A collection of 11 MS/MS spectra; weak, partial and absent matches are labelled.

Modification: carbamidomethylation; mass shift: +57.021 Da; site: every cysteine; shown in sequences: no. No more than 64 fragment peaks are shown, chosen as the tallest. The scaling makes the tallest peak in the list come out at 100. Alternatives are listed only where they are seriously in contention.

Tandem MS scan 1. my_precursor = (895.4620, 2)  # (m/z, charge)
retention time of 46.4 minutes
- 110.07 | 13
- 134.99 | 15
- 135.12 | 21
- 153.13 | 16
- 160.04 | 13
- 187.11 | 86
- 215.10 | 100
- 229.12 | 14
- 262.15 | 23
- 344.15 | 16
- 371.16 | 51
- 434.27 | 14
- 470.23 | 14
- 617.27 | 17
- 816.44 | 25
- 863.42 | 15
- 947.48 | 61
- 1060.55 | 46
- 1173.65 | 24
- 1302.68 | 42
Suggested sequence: DVSSVELLMNNHQGIK(+6)
Estimated confidence: strong
Modified residues: a heavy SILAC label on K16
Explained intensity: 87%
Bond coverage: 7 of 15
Organism: Mus musculus
Observed mass: 1788.909 Da
Ions assigned: 110.07 is immonium H | 135.12 is y(1)-18 | 153.13 is y(1) | 187.11 is a(2) | 215.10 is b(2) | 229.12 is VE internal | 371.16 is b(4)-18 | 434.27 is y(4)-17 | 470.23 is b(5)-18 | 617.27 is b(6) | 816.44 is y(7) | 947.48 is y(8) | 1060.55 is y(9) | 1173.65 is y(10) | 1302.68 is y(11)

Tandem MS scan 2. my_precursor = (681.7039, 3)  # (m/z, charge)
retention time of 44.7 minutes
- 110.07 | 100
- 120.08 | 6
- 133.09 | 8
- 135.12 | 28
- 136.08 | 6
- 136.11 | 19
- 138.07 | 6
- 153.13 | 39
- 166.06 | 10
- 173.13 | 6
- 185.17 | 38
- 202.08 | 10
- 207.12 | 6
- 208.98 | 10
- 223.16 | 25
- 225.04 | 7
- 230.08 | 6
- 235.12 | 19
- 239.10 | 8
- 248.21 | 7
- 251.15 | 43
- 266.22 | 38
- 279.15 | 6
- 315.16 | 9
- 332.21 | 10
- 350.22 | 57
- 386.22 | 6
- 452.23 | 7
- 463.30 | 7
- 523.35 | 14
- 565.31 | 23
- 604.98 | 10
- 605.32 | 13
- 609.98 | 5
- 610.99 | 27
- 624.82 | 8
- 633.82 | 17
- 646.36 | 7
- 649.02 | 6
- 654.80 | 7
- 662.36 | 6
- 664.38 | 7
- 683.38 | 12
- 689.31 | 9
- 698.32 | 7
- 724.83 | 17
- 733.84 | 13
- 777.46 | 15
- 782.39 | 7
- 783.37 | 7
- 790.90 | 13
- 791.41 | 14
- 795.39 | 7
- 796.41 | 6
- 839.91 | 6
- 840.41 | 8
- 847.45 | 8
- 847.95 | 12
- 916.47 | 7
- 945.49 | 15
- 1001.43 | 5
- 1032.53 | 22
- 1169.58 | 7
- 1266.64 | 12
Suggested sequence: VIHLSNLPHSGYSDSAVLK(+6)
Estimated confidence: very strong
Modified residues: a heavy SILAC label on K19
Explained intensity: 75%
Bond coverage: 12 of 18
Observed mass: 2042.090 Da
Ions assigned: 110.07 is immonium H | 135.12 is y(1)-18 | 136.08 is immonium Y | 136.11 is y(1)-17 | 153.13 is y(1) | 185.17 is a(2) | 202.08 is SN internal | 207.12 is PH-28 internal | 223.16 is IH-28 internal | 235.12 is PH internal | 248.21 is y(2)-18 | 251.15 is IH internal | 266.22 is y(2) | 315.16 is LSN internal | 332.21 is b(3)-18 | 350.22 is b(3) | 452.23 is HLSN internal | 463.30 is b(4) | 523.35 is y(5) | 610.99 is y(17)^3 | 624.82 is y(12)-18^2 | 633.82 is y(12)^2 | 646.36 is b(6)-18 | 664.38 is b(6) | 777.46 is b(7) | 782.39 is y(15)-17^2 | 790.90 is y(15)^2 | 791.41 is y(15)^2+i | 795.39 is b(15)-18^2 | 839.91 is b(16)^2 | 840.41 is b(16)^2+i | 847.45 is y(16)^2 | 847.95 is y(16)^2+i | 945.49 is y(9) | 1032.53 is y(10) | 1169.58 is y(11) | 1266.64 is y(12)

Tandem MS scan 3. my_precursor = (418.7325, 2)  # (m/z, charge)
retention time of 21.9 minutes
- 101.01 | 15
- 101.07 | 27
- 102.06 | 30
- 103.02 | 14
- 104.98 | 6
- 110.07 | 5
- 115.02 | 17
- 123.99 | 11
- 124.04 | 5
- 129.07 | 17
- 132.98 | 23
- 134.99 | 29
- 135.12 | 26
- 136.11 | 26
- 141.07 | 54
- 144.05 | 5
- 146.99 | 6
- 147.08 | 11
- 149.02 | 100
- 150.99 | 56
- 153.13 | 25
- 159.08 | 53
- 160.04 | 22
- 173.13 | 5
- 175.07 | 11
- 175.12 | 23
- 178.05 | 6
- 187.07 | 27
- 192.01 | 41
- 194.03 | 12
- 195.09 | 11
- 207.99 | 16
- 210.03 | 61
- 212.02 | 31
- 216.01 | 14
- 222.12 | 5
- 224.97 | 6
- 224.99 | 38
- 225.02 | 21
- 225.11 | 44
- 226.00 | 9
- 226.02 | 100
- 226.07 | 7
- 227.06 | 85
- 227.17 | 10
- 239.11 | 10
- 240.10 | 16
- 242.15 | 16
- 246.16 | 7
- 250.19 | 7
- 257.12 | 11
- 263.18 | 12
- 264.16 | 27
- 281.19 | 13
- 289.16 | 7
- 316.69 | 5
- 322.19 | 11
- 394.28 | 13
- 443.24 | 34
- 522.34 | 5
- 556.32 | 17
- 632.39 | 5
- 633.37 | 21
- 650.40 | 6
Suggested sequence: GEQQIQK(+6)
Estimated confidence: strong
Modified residues: a heavy SILAC label on K7
Explained intensity: 22%
Bond coverage: 5 of 6
Observed mass: 835.450 Da
Ions assigned: 101.07 is immonium Q | 102.06 is immonium E | 135.12 is y(1)-18 | 136.11 is y(1)-17 | 153.13 is y(1) | 159.08 is a(2) | 187.07 is b(2) | 263.18 is y(2)-18 | 264.16 is y(2)-17 | 281.19 is y(2) | 394.28 is y(3) | 522.34 is y(4) | 633.37 is y(5)-17 | 650.40 is y(5)

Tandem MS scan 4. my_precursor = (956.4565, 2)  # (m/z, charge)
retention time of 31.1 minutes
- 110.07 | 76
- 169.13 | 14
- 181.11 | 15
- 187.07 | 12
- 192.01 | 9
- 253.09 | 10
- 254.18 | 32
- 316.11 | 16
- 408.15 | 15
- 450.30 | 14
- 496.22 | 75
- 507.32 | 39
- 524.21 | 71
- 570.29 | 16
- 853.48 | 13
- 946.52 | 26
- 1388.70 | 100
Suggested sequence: DAEAHPSEEPVNEGPVTK(+6)
Estimated confidence: strong
Modified residues: a heavy SILAC label on K18
Explained intensity: 83%
Bond coverage: 7 of 17
Organism: Mus musculus
Observed mass: 1910.898 Da
Ions assigned: 110.07 is immonium H | 187.07 is b(2) | 254.18 is y(2) | 316.11 is b(3) | 450.30 is y(4) | 496.22 is a(5) | 507.32 is y(5) | 524.21 is b(5) | 946.52 is y(9) | 1388.70 is y(13)

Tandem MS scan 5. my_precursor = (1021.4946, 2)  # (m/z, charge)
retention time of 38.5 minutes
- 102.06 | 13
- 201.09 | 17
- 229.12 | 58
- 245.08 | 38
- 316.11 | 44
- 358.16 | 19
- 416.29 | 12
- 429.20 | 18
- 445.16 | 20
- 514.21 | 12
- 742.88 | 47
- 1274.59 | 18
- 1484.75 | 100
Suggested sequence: IDEAEPLNDEELEEK(+6)EK(+6)
Estimated confidence: strong
Modified residues: a heavy SILAC label on K15 and a heavy SILAC label on K17
Explained intensity: 93%
Bond coverage: 5 of 16
Organism: Mus musculus
Observed mass: 2040.975 Da
Ions assigned: 102.06 is immonium E | 201.09 is EA internal | 229.12 is b(2) | 245.08 is DE internal | 316.11 is DEA internal | 358.16 is b(3) | 416.29 is y(3) | 429.20 is b(4) | 445.16 is DEAE internal | 742.88 is y(12)^2 | 1484.75 is y(12)

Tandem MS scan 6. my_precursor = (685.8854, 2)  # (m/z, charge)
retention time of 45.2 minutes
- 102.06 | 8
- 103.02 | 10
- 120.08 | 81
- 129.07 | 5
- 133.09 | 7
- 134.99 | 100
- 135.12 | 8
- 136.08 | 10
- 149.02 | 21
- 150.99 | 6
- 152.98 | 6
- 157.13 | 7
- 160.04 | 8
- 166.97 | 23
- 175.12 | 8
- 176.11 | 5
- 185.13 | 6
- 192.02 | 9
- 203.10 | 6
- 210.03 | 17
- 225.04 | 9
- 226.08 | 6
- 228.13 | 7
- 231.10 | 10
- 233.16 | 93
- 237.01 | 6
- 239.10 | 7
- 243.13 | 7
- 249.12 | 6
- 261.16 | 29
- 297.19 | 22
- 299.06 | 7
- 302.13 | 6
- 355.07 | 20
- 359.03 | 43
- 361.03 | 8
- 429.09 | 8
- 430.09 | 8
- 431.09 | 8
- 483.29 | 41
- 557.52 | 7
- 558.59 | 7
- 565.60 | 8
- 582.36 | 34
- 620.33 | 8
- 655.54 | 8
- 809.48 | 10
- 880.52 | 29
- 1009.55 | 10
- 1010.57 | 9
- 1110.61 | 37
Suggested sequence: IFTEANLVSVGSK(+6)
Estimated confidence: very strong
Modified residues: a heavy SILAC label on K13
Explained intensity: 51%
Bond coverage: 7 of 12
Organism: Mus musculus
Observed mass: 1369.756 Da
Ions assigned: 102.06 is immonium E | 120.08 is immonium F | 135.12 is y(1)-18 | 203.10 is TE-28 internal | 228.13 is NL internal | 231.10 is TE internal | 233.16 is a(2) | 249.12 is FT internal | 261.16 is b(2) | 297.19 is y(3) | 302.13 is TEA internal | 483.29 is y(5) | 582.36 is y(6) | 620.33 is y(12)-18^2 | 809.48 is y(8) | 880.52 is y(9) | 1009.55 is y(10) | 1110.61 is y(11)

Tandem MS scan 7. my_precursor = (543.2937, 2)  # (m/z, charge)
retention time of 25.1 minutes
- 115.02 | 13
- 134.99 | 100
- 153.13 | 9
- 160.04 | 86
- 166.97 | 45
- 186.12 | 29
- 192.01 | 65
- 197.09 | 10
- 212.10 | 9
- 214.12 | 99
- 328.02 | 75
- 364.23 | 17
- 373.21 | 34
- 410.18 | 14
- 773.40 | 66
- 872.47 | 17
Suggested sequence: VNVGAGSHPNK(+6)
Estimated confidence: strong
Modified residues: a heavy SILAC label on K11
Explained intensity: 36%
Bond coverage: 4 of 10
Organism: Mus musculus
Observed mass: 1084.573 Da
Ions assigned: 153.13 is y(1) | 186.12 is a(2) | 197.09 is b(2)-17 | 214.12 is b(2) | 364.23 is y(3) | 773.40 is y(8) | 872.47 is y(9)

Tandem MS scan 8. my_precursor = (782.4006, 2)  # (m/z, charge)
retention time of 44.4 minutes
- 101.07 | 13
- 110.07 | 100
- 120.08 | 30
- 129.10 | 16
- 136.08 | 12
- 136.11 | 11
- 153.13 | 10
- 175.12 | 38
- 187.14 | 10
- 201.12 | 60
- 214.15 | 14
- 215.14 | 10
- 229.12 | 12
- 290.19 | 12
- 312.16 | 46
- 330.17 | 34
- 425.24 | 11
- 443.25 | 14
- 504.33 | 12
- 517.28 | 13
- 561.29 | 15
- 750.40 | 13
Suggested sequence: DITLFHAM(ox)DTLHK(+6)
Estimated confidence: very strong
Modified residues: oxidation on M8 and a heavy SILAC label on K13
Explained intensity: 79%
Bond coverage: 6 of 12
Organism: Mus musculus
Observed mass: 1562.787 Da
Ions assigned: 110.07 is immonium H | 120.08 is immonium F | 136.11 is y(1)-17 | 153.13 is y(1) | 187.14 is IT-28 internal | 201.12 is a(2) | 215.14 is IT internal | 229.12 is b(2) | 290.19 is y(2) | 312.16 is b(3)-18 | 330.17 is b(3) | 425.24 is b(4)-18 | 443.25 is b(4) | 504.33 is y(4) | 561.29 is y(9)^2 | 750.40 is p-64^2

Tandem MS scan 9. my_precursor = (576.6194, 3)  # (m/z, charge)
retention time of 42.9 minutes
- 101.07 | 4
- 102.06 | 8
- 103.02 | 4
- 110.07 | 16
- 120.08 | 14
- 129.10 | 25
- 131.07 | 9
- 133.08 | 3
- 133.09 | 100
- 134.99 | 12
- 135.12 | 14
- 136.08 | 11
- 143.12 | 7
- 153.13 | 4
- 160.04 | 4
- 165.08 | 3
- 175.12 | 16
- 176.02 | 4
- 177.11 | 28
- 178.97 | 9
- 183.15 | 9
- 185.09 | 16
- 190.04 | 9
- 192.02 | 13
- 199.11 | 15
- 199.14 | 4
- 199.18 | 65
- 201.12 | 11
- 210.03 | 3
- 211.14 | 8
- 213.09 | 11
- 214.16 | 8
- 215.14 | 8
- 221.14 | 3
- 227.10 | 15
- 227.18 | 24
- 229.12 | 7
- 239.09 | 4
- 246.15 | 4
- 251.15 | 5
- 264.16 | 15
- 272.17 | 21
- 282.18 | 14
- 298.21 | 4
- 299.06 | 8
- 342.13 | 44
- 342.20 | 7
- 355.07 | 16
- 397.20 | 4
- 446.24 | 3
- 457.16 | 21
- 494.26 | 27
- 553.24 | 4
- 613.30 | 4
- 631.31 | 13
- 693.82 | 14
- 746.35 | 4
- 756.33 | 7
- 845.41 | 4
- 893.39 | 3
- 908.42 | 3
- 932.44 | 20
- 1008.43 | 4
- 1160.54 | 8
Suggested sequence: LLDPEDISVDHPDEK(+6)
Estimated confidence: very strong
Modified residues: a heavy SILAC label on K15
Explained intensity: 43%
Bond coverage: 11 of 14
Organism: Mus musculus
Observed mass: 1726.836 Da
Ions assigned: 102.06 is immonium E | 110.07 is immonium H | 133.08 is y(2)-17^2 | 135.12 is y(1)-18 | 153.13 is y(1) | 199.11 is y(3)^2 | 199.18 is a(2) | 227.18 is b(2) | 264.16 is y(2)-18 | 282.18 is y(2) | 342.13 is DPE internal | 342.20 is b(3) | 397.20 is y(3) | 457.16 is DPED internal | 494.26 is y(4) | 613.30 is y(5)-18 | 631.31 is y(5) | 693.82 is y(12)^2 | 746.35 is y(6) | 845.41 is y(7) | 932.44 is y(8) | 1160.54 is y(10)

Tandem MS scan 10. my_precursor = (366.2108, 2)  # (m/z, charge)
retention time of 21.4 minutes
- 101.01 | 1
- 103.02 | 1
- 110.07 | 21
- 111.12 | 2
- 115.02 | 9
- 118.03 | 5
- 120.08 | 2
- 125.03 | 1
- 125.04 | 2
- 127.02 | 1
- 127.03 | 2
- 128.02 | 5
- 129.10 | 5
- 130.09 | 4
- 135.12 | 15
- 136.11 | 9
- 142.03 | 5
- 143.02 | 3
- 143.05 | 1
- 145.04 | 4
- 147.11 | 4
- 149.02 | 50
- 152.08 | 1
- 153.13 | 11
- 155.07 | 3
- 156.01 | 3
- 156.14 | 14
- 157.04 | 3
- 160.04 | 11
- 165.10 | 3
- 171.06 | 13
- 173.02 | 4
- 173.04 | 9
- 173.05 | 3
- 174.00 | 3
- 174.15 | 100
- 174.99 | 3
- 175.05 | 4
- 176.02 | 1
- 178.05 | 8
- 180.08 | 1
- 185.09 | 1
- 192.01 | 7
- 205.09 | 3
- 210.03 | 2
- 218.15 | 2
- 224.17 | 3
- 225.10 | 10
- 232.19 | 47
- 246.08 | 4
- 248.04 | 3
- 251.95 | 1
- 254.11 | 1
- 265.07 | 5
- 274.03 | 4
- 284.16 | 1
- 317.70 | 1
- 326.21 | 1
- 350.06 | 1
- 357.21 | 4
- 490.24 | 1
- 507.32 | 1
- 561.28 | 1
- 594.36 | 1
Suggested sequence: HSPSVAK(+6)
Estimated confidence: weak
Observed mass: 730.407 Da
Ions assigned: 110.07 is immonium H | 135.12 is y(1)-18 | 136.11 is y(1)-17 | 153.13 is y(1) | 224.17 is y(2) | 225.10 is b(2) | 357.21 is p-18^2 | 490.24 is b(5)-18 | 507.32 is y(5) | 561.28 is b(6)-18 | 594.36 is y(6)

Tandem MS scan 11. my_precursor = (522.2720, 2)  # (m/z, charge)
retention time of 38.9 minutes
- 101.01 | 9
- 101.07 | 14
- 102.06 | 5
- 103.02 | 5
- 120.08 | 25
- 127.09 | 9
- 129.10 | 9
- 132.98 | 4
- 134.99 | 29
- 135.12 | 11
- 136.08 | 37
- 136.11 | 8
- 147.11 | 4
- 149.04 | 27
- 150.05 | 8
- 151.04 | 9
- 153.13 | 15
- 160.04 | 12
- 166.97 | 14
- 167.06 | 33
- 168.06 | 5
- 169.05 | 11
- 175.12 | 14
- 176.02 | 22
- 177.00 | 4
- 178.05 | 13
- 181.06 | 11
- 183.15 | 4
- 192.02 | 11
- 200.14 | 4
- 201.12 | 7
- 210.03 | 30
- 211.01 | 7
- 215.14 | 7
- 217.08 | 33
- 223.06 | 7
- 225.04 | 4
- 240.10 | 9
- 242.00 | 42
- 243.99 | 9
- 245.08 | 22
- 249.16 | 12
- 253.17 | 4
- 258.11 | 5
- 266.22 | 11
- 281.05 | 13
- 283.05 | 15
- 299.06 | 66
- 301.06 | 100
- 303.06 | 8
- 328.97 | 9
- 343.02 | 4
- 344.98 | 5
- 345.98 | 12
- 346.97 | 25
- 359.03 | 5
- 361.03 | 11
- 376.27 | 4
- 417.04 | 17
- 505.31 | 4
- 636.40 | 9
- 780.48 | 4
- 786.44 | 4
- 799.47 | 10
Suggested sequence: DEYIEQLK(+6)
Estimated confidence: moderate
Observed mass: 1042.529 Da
Ions assigned: 101.07 is immonium Q | 102.06 is immonium E | 135.12 is y(1)-18 | 136.08 is immonium Y | 136.11 is y(1)-17 | 153.13 is y(1) | 217.08 is a(2) | 245.08 is b(2) | 266.22 is y(2) | 376.27 is y(3)-18 | 505.31 is y(4)-18 | 636.40 is y(5) | 799.47 is y(6)

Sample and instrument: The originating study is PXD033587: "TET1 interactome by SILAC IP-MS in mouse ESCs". This one is from Mus musculus. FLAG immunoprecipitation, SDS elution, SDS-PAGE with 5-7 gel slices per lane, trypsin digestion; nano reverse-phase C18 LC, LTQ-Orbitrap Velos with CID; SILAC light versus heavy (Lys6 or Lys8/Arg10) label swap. The digesting enzyme was trypsin. Setup: LTQ Orbitrap Velos, HCD.